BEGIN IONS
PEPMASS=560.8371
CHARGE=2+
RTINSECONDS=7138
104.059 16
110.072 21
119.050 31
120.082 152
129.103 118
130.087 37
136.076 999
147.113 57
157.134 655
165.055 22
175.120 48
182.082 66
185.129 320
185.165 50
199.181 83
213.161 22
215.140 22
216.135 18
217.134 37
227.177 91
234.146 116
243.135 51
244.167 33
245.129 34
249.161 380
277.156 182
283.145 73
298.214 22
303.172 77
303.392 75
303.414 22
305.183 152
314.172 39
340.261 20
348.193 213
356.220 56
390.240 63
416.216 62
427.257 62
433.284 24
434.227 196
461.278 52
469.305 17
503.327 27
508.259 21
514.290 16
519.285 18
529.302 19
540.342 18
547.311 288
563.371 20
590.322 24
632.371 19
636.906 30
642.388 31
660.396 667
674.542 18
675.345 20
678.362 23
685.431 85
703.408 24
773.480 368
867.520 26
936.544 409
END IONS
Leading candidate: ALYILLEASK (99%)
Mods: none | Molecular formula: C53H89N11O15 | Monoisotopic mass: 1119.6540 Da | Mass error: +5.1 ppm | Explained intensity: 84% | Bond coverage: 8 of 9 | Residues whose order the peaks leave open: A1-L2
Fragment ions:
| m/z | ion |
|---|---|
| 129.103 | y1-H2O |
| 130.087 | y1-NH3 |
| 136.076 | Y immonium |
| 147.113 | y1 |
| 157.134 | a2 |
| 185.129 | b2 |
| 199.181 | IL-CO internal |
| 215.140 | LE-CO internal |
| 216.135 | y2-H2O |
| 227.177 | IL internal |
| 234.146 | y2 |
| 243.135 | LE internal |
| 249.161 | LY-CO internal |
| 277.156 | LY internal |
| 305.183 | y3 |
| 314.172 | LEA internal |
| 340.261 | ILL internal |
| 348.193 | b3 |
| 356.220 | LLE internal |
| 390.240 | LYI internal |
| 416.216 | y4-H2O |
| 427.257 | LLEA internal |
| 433.284 | a4 |
| 434.227 | y4 |
| 461.278 | b4 |
| 469.305 | ILLE internal |
| 503.327 | LYIL internal |
| 529.302 | y5-H2O |
| 547.311 | y5 |
| 642.388 | y6-H2O |
| 660.396 | y6 |
| 773.480 | y7 |
| 936.544 | y8 |

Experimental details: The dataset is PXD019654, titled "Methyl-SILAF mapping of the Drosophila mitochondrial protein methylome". Derived from Drosophila melanogaster. Cleaved with trypsin. MS2 fragmentation method: HCD.